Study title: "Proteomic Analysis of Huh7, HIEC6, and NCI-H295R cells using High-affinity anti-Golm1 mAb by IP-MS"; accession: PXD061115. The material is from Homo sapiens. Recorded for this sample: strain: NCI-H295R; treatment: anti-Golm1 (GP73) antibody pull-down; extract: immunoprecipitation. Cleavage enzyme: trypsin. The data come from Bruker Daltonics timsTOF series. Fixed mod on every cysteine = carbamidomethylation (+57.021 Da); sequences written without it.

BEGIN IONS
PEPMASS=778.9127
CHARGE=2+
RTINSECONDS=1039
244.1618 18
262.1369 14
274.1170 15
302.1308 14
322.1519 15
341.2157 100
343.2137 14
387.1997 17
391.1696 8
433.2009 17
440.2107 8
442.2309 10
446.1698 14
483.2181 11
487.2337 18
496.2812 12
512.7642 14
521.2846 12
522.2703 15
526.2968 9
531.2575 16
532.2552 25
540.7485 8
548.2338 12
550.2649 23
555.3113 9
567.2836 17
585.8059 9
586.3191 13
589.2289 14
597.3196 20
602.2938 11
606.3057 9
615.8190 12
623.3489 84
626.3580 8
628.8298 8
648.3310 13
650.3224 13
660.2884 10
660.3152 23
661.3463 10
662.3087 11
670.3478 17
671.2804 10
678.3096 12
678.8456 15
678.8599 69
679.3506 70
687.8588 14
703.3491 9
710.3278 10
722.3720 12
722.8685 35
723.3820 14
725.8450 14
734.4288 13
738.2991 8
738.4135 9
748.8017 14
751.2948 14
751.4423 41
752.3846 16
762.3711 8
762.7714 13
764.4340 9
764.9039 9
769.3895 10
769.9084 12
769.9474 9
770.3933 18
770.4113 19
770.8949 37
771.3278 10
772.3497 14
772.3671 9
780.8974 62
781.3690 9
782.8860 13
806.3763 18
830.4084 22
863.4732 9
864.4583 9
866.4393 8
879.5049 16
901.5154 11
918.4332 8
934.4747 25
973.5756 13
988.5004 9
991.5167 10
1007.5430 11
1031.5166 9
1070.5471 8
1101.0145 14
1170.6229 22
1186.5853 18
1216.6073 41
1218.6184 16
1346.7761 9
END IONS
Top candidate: LSWYQQKPGQPPK
Posterior probability: 0.99
Modified residues: none
Formula: C73H109N19O19
Error: -2.5 ppm
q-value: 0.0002
Neutral mass: 1555.811 Da
Order not fixed by the main ion series: G9-Q10, P12-K13
Matched peaks:
244.1618  y2
341.2157  y3
526.2968  y5
623.3489  y6
751.4423  y7
879.5049  y8
1170.6229  y10
585.8059  y10++
678.8599  y11++
722.3720  y12++
387.1997  b3
550.2649  b4
806.3763  b6
934.4747  b7
1031.5166  b8
1216.6073  b10
734.4288  y7-NH3
670.3478  y11-NH3++
532.2552  b4-H2O
660.3152  b5-H2O
1070.5471  b9-H2O
648.3310  b11-H2O++
522.2703  a4
769.9084  precursor-H2O++
770.3933  precursor-NH3++
770.4113  precursor-H2O++ M+1